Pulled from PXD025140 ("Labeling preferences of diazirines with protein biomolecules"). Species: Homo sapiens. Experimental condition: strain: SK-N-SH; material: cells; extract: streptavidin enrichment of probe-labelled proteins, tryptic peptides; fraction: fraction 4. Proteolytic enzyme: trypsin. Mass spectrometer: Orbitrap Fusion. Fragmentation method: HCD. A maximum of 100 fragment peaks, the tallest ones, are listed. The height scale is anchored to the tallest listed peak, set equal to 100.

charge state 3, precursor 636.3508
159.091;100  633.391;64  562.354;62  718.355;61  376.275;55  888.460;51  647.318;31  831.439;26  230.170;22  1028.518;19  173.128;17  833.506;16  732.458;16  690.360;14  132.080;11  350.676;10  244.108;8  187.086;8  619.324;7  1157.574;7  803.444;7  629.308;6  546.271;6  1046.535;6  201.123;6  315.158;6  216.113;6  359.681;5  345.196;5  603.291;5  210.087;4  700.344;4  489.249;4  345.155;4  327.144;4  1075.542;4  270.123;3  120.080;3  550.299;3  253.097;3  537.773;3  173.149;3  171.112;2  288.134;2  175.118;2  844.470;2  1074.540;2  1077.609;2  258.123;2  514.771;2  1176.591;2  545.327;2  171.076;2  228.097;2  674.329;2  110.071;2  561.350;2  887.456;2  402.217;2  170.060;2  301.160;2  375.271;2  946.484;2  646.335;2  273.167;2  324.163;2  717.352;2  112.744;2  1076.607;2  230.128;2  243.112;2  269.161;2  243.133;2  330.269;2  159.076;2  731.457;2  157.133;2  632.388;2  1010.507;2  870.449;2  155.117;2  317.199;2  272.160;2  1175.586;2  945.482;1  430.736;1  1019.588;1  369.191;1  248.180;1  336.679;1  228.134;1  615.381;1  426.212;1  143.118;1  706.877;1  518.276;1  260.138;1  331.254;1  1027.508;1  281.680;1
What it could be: {"(tmt)-DGSGTALGWTVAWK(tmt)": 0.99}
Intensity explained: 82%
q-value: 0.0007
Protein's organism: Streptomyces avidinii
Residues whose order the peaks leave open: none
Peak identities: {"internal LG-CO": 143.12, "internal GT": 159.08, "Imm-W": 159.09, "internal LG": 171.11, "internal TV-CO": 173.13, "internal TV": 201.12, "internal GW-CO": 216.11, "internal AW-CO": 230.13, "intact tag": 230.17, "internal GW": 244.11, "internal AW": 258.12, "internal WT-CO": 260.14, "internal WT-H2O": 270.12, "internal TVA": 272.16, "y2-NH3++": 273.17, "y2++": 281.68, "internal WT": 288.13, "y3++": 317.20, "internal GWT-H2O": 327.14, "internal GWT": 345.16, "b1": 345.20, "y1": 376.28, "b2": 402.22, "b3": 489.25, "a4": 518.28, "y2-NH3": 545.33, "b4": 546.27, "y2": 562.35, "y3-H2O": 615.38, "a5": 619.32, "b5-H2O": 629.31, "y3": 633.39, "b5": 647.32, "a6": 690.36, "b6-H2O": 700.34, "b6": 718.36, "y4": 732.46, "a7": 803.44, "b7": 831.44, "y5": 833.51, "b8-H2O": 870.45, "b8": 888.46, "y6": 1019.59, "a9": 1046.54, "b9": 1074.54, "y7": 1076.61, "y7 isotope": 1077.61, "b10-H2O": 1157.57, "b10": 1175.59, "b10 isotope": 1176.59}